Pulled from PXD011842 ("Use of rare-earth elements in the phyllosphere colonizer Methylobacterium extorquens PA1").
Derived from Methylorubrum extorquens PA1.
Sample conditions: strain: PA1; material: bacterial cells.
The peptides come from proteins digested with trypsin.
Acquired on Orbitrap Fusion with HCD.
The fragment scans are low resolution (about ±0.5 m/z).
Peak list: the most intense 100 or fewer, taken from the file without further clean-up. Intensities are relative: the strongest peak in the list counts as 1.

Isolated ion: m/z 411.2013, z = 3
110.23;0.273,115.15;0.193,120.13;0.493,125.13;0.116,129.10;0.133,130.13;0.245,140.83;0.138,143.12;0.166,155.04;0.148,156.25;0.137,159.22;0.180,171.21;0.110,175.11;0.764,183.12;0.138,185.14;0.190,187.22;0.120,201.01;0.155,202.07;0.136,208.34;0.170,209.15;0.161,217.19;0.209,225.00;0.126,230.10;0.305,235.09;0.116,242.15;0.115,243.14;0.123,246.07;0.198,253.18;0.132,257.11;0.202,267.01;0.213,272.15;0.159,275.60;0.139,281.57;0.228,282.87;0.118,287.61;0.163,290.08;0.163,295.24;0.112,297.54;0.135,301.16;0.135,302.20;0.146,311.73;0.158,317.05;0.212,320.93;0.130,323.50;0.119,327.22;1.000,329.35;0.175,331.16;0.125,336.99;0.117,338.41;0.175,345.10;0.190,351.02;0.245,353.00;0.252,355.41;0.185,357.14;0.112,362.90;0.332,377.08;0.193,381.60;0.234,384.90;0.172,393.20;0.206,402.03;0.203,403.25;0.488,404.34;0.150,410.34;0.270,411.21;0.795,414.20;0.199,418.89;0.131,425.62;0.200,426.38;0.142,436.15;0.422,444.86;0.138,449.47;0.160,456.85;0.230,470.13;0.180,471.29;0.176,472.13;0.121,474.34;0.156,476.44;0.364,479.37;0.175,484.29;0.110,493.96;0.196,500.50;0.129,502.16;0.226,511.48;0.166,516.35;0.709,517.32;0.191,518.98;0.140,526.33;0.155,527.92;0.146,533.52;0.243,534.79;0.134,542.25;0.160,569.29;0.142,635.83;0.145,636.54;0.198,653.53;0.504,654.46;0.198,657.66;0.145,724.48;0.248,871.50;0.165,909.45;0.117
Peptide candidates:
* MNDFAHLLDR | near certain
Chemical formula: C53H82N16O16S | Calculated mass: 1230.5815 Da | Precursor mass error: +0.4 ppm | Matched intensity: 30% | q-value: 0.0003 | Residues whose order the peaks leave open: M1-N2, L8-D9
Explained peaks:
m/z 120.13: immonium F
m/z 175.11: y1
m/z 246.07: b2
m/z 272.15: y2-18
m/z 290.08: b5^2 or y2
m/z 327.22: y5^2
m/z 362.90: y6^2
m/z 403.25: y3
m/z 404.34: y3 iso1
m/z 436.15: y7^2
m/z 493.96: y8^2
m/z 516.35: y4
m/z 517.32: y4 iso1
m/z 653.53: y5
m/z 654.46: y5 iso1
m/z 724.48: y6
m/z 871.50: y7